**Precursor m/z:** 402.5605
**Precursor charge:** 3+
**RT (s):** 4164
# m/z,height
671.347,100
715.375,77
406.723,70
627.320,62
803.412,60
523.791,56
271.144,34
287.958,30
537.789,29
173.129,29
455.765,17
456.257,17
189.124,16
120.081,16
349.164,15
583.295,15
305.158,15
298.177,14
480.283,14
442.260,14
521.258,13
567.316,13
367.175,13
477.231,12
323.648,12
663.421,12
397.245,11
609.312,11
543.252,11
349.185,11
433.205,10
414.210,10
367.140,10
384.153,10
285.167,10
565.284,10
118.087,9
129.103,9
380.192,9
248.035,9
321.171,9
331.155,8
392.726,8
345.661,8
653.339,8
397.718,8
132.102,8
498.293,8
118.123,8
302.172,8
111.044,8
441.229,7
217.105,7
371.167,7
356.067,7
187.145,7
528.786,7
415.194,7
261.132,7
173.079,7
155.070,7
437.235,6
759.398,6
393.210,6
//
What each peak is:
m/z 406.723: b6(2+)
m/z 537.789: b8(2+)
m/z 456.257: b7(2+)
m/z 663.421: y5
m/z 543.252: b4
m/z 414.210: b3
m/z 285.167: b2
m/z 397.718: b6-18(2+)
m/z 132.102: y1
m/z 528.786: b8-18(2+)
Leading candidate: RQEELRVYL (very strong, 99%)
Monoisotopic mass: 1204.6564 Da; Error: +2.7 ppm; Bonds covered: 6 of 8; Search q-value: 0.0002; Organism: Homo sapiens

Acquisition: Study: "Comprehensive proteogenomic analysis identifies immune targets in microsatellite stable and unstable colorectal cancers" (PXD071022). The specimen is from Homo sapiens. The sample: material: primary tumor tissue (colon); clinical group: gastrointestinal stromal tumor; extract: HLA class I peptides (W6/32 immunoprecipitation). These peptides were analyzed without prior protease digestion. Mass spectrometer: Orbitrap Ascend.